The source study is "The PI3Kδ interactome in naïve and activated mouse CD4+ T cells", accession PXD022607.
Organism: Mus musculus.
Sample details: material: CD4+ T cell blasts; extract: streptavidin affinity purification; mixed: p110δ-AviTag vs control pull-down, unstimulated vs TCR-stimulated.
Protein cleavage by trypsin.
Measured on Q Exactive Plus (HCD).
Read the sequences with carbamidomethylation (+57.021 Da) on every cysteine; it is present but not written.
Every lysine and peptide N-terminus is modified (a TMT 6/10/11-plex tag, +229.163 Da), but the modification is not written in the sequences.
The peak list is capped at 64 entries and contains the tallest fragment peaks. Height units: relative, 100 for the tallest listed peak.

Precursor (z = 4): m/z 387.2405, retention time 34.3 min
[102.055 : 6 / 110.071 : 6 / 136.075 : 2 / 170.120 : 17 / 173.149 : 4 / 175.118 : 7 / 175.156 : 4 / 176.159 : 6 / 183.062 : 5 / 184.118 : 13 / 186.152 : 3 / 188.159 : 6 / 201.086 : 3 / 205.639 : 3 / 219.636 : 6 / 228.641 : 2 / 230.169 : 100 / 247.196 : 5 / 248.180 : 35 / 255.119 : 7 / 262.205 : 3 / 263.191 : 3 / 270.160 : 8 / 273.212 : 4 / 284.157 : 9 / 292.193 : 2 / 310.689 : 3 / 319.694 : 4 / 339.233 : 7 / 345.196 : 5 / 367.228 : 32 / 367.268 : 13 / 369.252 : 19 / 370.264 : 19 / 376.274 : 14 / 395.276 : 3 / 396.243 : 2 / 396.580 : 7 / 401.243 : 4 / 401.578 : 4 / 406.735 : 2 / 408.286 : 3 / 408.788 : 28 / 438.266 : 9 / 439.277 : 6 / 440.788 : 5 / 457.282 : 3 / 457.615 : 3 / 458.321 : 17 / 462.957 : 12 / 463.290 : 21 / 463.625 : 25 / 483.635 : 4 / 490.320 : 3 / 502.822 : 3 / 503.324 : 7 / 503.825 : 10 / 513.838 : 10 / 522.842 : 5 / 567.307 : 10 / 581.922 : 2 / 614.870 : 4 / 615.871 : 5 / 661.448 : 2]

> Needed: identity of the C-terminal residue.
K (lysine).

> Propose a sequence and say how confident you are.
HAEVM(+15.99)KK, very high

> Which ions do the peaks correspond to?
230.169: cleaved tag | 367.228: b1 | 408.788: y3-CH4SO(2+) | 458.321: y4-CH4SO(2+) | 376.274: y1 | 184.118: b1(2+) | 367.268: y2(2+) | 567.307: b3 | 438.266: b2 | 284.157: b3(2+) | 339.233: a1 | 110.071: H immonium | 219.636: b2(2+) | 102.055: E immonium | 440.788: y3(2+) | 490.320: y4(2+)

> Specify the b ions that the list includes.
b1, b2 and b3.

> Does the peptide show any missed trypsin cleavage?
1, after K6.

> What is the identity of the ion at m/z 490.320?
Ion y4(2+) is the peak at m/z 490.320: the last 4 residues (VMKK), charge 2+.

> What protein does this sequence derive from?
Ubiquitin-like-conjugating enzyme ATG3 (Atg3, Q9CPX6), residues 266 to 272.